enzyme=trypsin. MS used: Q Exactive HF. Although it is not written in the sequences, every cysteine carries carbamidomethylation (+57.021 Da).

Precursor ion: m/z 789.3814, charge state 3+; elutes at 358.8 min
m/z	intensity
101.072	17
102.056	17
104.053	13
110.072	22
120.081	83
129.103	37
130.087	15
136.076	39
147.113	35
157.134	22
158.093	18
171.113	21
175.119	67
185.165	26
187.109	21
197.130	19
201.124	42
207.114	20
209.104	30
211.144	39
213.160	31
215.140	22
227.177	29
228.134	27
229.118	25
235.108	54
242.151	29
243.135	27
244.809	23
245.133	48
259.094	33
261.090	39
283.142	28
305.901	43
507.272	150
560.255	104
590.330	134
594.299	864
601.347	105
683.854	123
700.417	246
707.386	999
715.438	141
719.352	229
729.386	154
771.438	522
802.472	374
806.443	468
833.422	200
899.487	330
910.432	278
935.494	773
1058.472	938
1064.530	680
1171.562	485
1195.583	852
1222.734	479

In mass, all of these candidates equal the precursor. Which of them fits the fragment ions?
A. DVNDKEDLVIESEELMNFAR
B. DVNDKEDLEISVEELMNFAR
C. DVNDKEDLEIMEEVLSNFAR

The answer is C, DVNDKEDLEIMEEVLSNFAR. Totals of matched b and y ions: 4 for A, 7 for B and 12 for C.

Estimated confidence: secure
Annotation:
mz,ion
102.06,imm(E)
104.05,imm(M)
120.08,imm(F)
158.09,y1-NH3
175.12,y1
185.17,int. VL-CO
187.11,a2
201.12,int. LS
213.16,int. VL
215.14,int. LE-CO
229.12,int. DL
243.14,int. LE
245.13,int. IM
259.09,int. EE
261.09,int. ME
507.27,y4
594.30,y5
707.39,y6
719.35,y12^2
806.44,y7
833.42,y14^2
935.49,y8
1058.47,b9
1064.53,y9
1171.56,b10
1195.58,y10